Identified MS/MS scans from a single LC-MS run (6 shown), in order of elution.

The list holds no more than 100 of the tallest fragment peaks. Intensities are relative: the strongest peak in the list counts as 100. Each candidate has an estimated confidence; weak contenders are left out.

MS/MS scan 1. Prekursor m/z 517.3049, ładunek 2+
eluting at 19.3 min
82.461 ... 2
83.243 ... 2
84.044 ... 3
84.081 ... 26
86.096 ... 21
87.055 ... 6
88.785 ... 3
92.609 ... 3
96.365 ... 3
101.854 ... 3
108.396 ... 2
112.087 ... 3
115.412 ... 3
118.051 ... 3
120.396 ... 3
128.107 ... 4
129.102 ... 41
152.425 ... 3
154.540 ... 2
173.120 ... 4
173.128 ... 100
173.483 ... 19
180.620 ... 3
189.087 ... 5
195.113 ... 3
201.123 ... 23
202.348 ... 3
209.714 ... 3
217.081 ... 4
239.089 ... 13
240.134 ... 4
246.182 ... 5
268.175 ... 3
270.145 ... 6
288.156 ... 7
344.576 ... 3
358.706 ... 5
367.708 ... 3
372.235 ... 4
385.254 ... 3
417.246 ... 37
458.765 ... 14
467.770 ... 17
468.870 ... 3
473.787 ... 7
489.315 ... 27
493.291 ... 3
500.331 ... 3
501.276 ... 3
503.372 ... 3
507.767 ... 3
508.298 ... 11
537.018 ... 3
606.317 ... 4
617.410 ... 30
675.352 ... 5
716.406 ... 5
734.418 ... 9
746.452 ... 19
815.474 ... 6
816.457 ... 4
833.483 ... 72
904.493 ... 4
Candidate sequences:
#1 SLSEKSRKV	very strong
Formula: C43H80N14O15
Calculated monoisotopic mass: 1032.5928 Da
Precursor mass error: +2.4 ppm
Neutral mass: 1032.595 Da
Residues whose order the peaks leave open: S6-R7
Assignments: 246.182 y2; 489.315 y4; 617.410 y5; 746.452 y6; 833.483 y7; 417.246 y7^2+; 473.787 y8^2+; 201.123 b2; 288.156 b3; 458.765 b8^2+; 385.254 y3-NH3; 815.474 y7-H2O; 816.457 y7-NH3; 270.145 b3-H2O; 173.128 a2; 508.298 p-H2O^2+; 189.087 internal SE-CO; 217.081 internal SE; 372.235 internal KSR; 500.331 internal KSRK; 501.276 internal EKSR; 84.044 imm. E-H2O; 84.081 imm. K-NH3; 86.096 imm. L/I; 112.087 imm. R-NH3

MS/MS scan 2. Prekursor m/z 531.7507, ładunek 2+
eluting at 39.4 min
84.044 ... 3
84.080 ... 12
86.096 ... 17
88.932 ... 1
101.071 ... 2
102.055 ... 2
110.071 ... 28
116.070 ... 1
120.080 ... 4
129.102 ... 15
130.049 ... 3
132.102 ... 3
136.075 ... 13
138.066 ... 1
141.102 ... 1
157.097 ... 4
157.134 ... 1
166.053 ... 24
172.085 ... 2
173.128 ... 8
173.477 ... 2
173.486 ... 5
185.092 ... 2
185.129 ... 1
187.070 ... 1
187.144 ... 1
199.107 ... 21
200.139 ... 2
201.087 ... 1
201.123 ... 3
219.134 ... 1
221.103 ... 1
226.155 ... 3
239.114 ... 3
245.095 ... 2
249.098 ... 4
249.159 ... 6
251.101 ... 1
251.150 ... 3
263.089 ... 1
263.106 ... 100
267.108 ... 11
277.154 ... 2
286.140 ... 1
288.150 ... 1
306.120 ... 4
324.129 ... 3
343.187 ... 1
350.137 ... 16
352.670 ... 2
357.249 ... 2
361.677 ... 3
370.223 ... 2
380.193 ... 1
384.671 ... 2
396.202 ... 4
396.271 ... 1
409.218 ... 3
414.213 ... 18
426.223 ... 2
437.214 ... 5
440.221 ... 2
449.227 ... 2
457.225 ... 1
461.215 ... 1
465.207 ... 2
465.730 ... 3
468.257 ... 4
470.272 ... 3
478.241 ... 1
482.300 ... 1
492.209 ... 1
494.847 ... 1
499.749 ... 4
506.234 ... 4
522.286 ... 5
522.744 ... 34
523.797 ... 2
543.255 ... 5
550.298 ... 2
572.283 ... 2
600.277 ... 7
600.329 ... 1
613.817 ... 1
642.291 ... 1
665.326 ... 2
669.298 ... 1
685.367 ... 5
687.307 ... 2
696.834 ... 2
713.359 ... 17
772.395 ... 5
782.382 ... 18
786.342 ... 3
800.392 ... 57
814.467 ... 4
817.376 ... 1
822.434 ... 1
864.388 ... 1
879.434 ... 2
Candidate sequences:
#1 YLHEGLSPM[+15.9949]	very strong
Formula: C47H71N11O15S
Calculated monoisotopic mass: 1061.4852 Da
Precursor mass error: +1.6 ppm
Neutral mass: 1061.487 Da
Residues whose order the peaks leave open: Y1-L2
Assignments: 166.053 y1; 263.106 y2; 350.137 y3; 786.342 y7; 277.154 b2; 414.213 b3; 543.255 b4; 600.277 b5; 713.359 b6; 800.392 b7; 449.227 b8^2+; 199.107 y2-CH4SO; 245.095 y2-H2O; 286.140 y3-CH4SO; 384.671 y7-H2O^2+; 396.202 b3-H2O; 782.382 b7-H2O; 879.434 b8-H2O; 440.221 b8-H2O^2+; 249.159 a2; 572.283 a5; 685.367 a6; 772.395 a7; 499.749 p-CH4SO^2+; 522.744 p-H2O^2+; 157.097 internal SP-CO; 173.128 internal LS-CO; 185.092 internal SP; 187.070 internal EG; 201.123 internal LS; 239.114 internal HE-CO; 249.098 internal HE-H2O; 251.150 internal LH; 267.108 internal HE; 306.120 internal HEG-H2O; 324.129 internal HEG; 380.193 internal LHE; 437.214 internal LHEG; 84.044 imm. E-H2O; 86.096 imm. L/I; 102.055 imm. E; 110.071 imm. H; 136.075 imm. Y

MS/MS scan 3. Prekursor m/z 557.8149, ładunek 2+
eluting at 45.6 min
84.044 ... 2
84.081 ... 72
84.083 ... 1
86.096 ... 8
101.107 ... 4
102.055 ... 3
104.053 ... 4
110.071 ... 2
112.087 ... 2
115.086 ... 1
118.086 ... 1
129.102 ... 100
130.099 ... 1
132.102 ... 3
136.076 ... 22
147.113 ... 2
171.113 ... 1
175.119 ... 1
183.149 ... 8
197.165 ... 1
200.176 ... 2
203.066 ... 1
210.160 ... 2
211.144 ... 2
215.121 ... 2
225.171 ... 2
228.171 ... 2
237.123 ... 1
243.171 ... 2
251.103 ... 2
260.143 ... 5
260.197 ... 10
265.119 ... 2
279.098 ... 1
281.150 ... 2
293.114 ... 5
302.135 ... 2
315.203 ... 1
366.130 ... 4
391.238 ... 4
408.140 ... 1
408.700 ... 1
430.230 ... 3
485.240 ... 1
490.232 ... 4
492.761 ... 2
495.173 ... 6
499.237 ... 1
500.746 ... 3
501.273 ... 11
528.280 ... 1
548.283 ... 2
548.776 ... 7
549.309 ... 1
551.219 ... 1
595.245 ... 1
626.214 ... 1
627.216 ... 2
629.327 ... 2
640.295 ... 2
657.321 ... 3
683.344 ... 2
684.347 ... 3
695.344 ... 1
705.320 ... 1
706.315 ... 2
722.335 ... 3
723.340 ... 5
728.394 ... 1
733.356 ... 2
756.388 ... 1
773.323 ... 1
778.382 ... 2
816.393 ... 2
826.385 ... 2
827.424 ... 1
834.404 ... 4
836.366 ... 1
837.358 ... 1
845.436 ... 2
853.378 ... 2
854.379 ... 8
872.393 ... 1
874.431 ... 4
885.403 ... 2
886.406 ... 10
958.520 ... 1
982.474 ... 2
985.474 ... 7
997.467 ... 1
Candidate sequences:
#1 RLEEEVARL	strong
Formula: C47H83N15O16
Calculated monoisotopic mass: 1113.6142 Da
Precursor mass error: +0.9 ppm
Neutral mass: 1113.615 Da
Residues whose order the peaks leave open: none
Assignments: 132.102 y1; 845.436 y7; 958.520 y8; 528.280 b4; 657.321 b5; 756.388 b6; 827.424 b7; 640.295 b5-NH3; 629.327 a5; 728.394 a6; 84.044 imm. E-H2O; 86.096 imm. L/I; 102.055 imm. E; 112.087 imm. R-NH3
Further peaks fit a co-eluting peptide: KVSDYEMKL, charge 2, m/z 556.79; its peaks: 228.171 b2; 260.197 y2; 315.203 b3; 391.238 y3; 430.230 b4; 683.344 y5; 722.335 b6; 853.378 b7; 885.403 y7

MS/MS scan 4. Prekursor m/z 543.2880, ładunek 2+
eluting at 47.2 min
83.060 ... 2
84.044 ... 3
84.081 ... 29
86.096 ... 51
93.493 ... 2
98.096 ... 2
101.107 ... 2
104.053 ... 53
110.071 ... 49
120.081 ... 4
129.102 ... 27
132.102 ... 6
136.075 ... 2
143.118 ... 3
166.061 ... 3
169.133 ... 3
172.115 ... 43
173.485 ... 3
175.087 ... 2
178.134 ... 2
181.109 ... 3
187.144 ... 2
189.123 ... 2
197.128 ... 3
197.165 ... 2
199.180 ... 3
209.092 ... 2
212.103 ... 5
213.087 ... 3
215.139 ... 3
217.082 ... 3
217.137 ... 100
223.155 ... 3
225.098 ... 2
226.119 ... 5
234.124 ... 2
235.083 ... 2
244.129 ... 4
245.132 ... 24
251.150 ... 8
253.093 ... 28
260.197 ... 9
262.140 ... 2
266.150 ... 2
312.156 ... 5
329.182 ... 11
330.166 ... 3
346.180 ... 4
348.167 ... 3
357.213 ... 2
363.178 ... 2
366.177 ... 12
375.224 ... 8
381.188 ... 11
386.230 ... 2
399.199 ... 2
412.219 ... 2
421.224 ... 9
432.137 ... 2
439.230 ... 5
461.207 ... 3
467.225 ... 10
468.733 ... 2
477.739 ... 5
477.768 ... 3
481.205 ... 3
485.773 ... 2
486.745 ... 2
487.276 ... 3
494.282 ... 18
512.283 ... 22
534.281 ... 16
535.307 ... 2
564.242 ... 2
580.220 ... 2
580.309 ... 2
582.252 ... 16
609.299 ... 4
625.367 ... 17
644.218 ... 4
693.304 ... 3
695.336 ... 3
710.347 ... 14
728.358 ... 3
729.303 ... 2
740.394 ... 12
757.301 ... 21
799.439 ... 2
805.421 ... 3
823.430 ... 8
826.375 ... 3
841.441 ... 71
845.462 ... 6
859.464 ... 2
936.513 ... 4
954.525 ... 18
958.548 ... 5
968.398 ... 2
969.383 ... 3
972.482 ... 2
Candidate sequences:
#1 MLTDIHDKL	very strong
Formula: C47H80N12O15S
Calculated monoisotopic mass: 1084.5587 Da
Precursor mass error: +2.5 ppm
Neutral mass: 1084.561 Da
Residues whose order the peaks leave open: none
Assignments: 132.102 y1; 260.197 y2; 375.224 y3; 512.283 y4; 625.367 y5; 740.394 y6; 841.441 y7; 421.224 y7^2+; 954.525 y8; 477.768 y8^2+; 245.132 b2; 346.180 b3; 461.207 b4; 826.375 b7; 477.739 b8^2+; 357.213 y3-H2O; 823.430 y7-H2O; 412.219 y7-H2O^2+; 936.513 y8-H2O; 468.733 b8-H2O^2+; 217.137 a2; 534.281 p-H2O^2+; 187.144 internal LT-CO; 197.128 internal LT-H2O; 215.139 internal LT; 217.082 internal TD; 223.155 internal IH-CO; 225.098 internal HD-CO; 244.129 internal DK; 251.150 internal IH; 253.093 internal HD; 312.156 internal LTD-H2O; 330.166 internal LTD; 366.177 internal DIH; 381.188 internal HDK; 467.225 internal TDIH; 481.205 internal DIHD; 84.081 imm. K-NH3; 86.096 imm. L/I; 101.107 imm. K; 104.053 imm. M; 110.071 imm. H

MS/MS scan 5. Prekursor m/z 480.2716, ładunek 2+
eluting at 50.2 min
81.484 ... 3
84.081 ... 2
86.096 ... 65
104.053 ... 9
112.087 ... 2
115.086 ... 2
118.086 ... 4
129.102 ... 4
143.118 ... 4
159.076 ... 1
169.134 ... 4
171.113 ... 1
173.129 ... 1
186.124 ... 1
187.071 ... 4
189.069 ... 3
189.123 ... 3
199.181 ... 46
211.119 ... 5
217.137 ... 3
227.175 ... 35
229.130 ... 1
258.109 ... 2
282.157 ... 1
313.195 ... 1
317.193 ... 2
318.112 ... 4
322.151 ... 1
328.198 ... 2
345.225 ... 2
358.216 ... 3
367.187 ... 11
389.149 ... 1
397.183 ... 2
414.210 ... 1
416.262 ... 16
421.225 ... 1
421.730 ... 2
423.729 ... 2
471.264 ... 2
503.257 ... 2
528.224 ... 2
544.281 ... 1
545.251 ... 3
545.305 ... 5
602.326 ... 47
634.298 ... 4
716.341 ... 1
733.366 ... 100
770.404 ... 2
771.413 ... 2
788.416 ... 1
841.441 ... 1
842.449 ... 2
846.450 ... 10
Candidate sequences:
#1 LLMGEARAV	very strong
Formula: C41H74N12O12S
Calculated monoisotopic mass: 958.5270 Da
Precursor mass error: +1.7 ppm
Neutral mass: 958.529 Da
Residues whose order the peaks leave open: none
Assignments: 118.086 y1; 189.123 y2; 345.225 y3; 416.262 y4; 545.305 y5; 602.326 y6; 733.366 y7; 367.187 y7^2+; 846.450 y8; 423.729 y8^2+; 227.175 b2; 358.216 b3; 544.281 b5; 771.413 b7; 842.449 b8; 421.730 b8^2+; 171.113 y2-H2O; 328.198 y3-NH3; 716.341 y7-NH3; 199.181 a2; 471.264 p-H2O^2+; 159.076 internal GE-CO; 187.071 internal GE; 189.069 internal MG; 258.109 internal GEA; 318.112 internal MGE; 389.149 internal MGEA; 414.210 internal GEAR; 86.096 imm. L/I; 104.053 imm. M; 112.087 imm. R-NH3

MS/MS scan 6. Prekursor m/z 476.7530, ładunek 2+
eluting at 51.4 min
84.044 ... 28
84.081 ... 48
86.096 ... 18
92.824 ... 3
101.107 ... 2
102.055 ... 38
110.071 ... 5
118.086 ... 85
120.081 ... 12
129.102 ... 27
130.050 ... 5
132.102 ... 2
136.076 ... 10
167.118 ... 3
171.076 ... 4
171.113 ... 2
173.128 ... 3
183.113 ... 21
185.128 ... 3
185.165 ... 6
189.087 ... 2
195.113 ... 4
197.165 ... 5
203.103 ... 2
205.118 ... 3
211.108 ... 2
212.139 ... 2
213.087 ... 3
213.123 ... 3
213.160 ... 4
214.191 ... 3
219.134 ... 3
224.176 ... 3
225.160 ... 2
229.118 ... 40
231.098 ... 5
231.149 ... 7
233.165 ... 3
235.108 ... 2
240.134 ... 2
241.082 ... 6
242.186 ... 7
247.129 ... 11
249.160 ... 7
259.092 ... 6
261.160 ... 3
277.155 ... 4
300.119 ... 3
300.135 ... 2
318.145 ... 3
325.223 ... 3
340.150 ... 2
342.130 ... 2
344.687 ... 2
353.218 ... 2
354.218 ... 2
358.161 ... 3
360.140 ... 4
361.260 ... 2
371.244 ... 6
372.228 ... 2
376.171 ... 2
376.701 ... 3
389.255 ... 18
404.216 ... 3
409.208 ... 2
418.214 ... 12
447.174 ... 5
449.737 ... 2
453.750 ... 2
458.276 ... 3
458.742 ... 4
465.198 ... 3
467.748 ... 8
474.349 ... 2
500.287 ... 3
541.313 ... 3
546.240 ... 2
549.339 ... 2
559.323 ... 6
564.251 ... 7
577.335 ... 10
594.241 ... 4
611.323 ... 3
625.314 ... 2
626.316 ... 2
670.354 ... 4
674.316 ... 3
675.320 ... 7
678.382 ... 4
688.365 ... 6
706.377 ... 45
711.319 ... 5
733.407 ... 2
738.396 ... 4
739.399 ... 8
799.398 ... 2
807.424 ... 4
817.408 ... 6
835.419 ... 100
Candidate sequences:
#1 KLFSTEEV	very strong
Formula: C43H69N9O15
Calculated monoisotopic mass: 951.4913 Da
Precursor mass error: +0.1 ppm
Neutral mass: 951.491 Da
Residues whose order the peaks leave open: K1-L2, S4-T5
Assignments: 118.086 y1; 247.129 y2; 376.171 y3; 564.251 y5; 711.319 y6; 242.186 b2; 389.255 b3; 577.335 b5; 706.377 b6; 835.419 b7; 418.214 b7^2+; 229.118 y2-H2O; 358.161 y3-H2O; 546.240 y5-H2O; 224.176 b2-H2O; 225.160 b2-NH3; 371.244 b3-H2O; 372.228 b3-NH3; 458.276 b4-H2O; 559.323 b5-H2O; 688.365 b6-H2O; 344.687 b6-H2O^2+; 817.408 b7-H2O; 409.208 b7-H2O^2+; 101.107 a1; 214.191 a2; 361.260 a3; 549.339 a5; 678.382 a6; 807.424 a7; 467.748 p-H2O^2+; 171.076 internal ST-H2O; 189.087 internal ST; 203.103 internal TE-CO; 213.087 internal TE-H2O; 231.098 internal TE; 233.165 internal LF-CO; 235.108 internal FS; 241.082 internal EE-H2O; 259.092 internal EE; 261.160 internal LF; 342.130 internal TEE-H2O; 360.140 internal TEE; 447.174 internal STEE; 465.198 internal FSTE; 84.044 imm. E-H2O; 84.081 imm. K-NH3; 86.096 imm. L/I; 102.055 imm. E; 120.081 imm. F

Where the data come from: The sample was taken from Homo sapiens. The peptides under study were measured in the absence of a protease digestion step. Fragmentation: HCD; instrument: Orbitrap Fusion.